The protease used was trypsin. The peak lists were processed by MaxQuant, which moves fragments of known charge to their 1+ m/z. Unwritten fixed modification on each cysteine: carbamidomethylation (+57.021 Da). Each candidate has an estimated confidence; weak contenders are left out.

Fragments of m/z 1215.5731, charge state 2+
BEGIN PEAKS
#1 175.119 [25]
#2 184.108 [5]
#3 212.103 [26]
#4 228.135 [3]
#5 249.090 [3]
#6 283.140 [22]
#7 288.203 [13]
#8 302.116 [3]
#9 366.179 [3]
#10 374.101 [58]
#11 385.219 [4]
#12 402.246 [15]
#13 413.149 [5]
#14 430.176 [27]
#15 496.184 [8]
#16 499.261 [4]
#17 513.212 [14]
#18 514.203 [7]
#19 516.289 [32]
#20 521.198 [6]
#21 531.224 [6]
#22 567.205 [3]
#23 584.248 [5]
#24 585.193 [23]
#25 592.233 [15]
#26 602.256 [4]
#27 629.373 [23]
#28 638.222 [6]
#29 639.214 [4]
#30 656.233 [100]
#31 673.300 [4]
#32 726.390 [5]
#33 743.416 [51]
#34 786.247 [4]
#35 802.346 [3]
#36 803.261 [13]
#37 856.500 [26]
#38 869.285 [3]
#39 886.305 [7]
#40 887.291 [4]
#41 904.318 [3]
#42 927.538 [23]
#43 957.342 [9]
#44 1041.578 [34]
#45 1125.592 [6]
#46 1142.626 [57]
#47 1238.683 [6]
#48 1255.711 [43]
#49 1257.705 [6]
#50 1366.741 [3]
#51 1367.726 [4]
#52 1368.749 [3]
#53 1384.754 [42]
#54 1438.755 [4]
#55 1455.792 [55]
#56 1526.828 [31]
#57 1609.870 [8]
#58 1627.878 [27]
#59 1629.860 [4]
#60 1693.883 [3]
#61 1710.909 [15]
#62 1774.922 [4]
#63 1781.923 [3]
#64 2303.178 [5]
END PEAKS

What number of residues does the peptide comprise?
22 residues in total.

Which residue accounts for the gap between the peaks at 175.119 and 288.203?
The spacing comes out at 113.084. That corresponds to leucine or isoleucine (L/I), residue mass 113.084.

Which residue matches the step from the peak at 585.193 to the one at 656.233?
The observed gap, 71.040, agrees with the residue mass of alanine (A), 71.037.

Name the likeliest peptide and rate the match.
[Gln->pyro-Glu]-QDM[Oxidation]PNAM[Oxidation]TAAELTNALNLNNLR
Assignment confidence: 99%

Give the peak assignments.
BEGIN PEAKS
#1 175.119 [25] y1
#2 184.108 [5] internal-PN-CO
#3 212.103 [26] internal-PN
#4 228.135 [3] internal-LN
#5 249.090 [3] internal-M[Oxidation]T
#6 283.140 [22] internal-PNA
#7 288.203 [13] y2
#8 302.116 [3] unknown
#9 366.179 [3] unknown
#10 374.101 [58] b3
#11 385.219 [4] y3-NH3
#12 402.246 [15] y3
#13 413.149 [5] unknown
#14 430.176 [27] internal-M[Oxidation]PNA
#15 496.184 [8] unknown
#16 499.261 [4] y4-NH3
#17 513.212 [14] unknown
#18 514.203 [7] unknown
#19 516.289 [32] y4
#20 521.198 [6] b5-CH4SO
#21 531.224 [6] internal-PNAM[Oxidation]T
#22 567.205 [3] unknown
#23 584.248 [5] unknown
#24 585.193 [23] b5
#25 592.233 [15] b6-CH4SO
#26 602.256 [4] internal-PNAM[Oxidation]TA
#27 629.373 [23] y5
#28 638.222 [6] b6-H2O
#29 639.214 [4] b6-NH3
#30 656.233 [100] b6
#31 673.300 [4] unknown
#32 726.390 [5] y6-NH3
#33 743.416 [51] y6
#34 786.247 [4] b7-NH3
#35 802.346 [3] unknown
#36 803.261 [13] unknown
#37 856.500 [26] y7
#38 869.285 [3] unknown
#39 886.305 [7] b8-H2O
#40 887.291 [4] b8-NH3
#41 904.318 [3] b8
#42 927.538 [23] y8
#43 957.342 [9] b9-H2O
#44 1041.578 [34] y9
#45 1125.592 [6] y10-NH3
#46 1142.626 [57] y10
#47 1238.683 [6] y11-NH3
#48 1255.711 [43] y11
#49 1257.705 [6] unknown
#50 1366.741 [3] y12-H2O
#51 1367.726 [4] y12-NH3
#52 1368.749 [3] unknown
#53 1384.754 [42] y12
#54 1438.755 [4] y13-NH3
#55 1455.792 [55] y13
#56 1526.828 [31] y14
#57 1609.870 [8] y15-H2O
#58 1627.878 [27] y15
#59 1629.860 [4] unknown
#60 1693.883 [3] unknown
#61 1710.909 [15] y16-CH4SO
#62 1774.922 [4] y16
#63 1781.923 [3] unknown
#64 2303.178 [5] unknown
END PEAKS

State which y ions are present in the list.
y1, y2, y3, y4, y5, y6, y7, y8, y9, y10, y11, y12, y13, y14, y15 and y16.

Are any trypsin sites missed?
None.

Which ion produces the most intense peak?
For m/z 656.233, the assignment is b6: the first 6 residues (QDMPNA), charge 1+.

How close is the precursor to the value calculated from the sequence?
Compared with the calculated m/z (1215.5730), the error amounts to +0.1 ppm.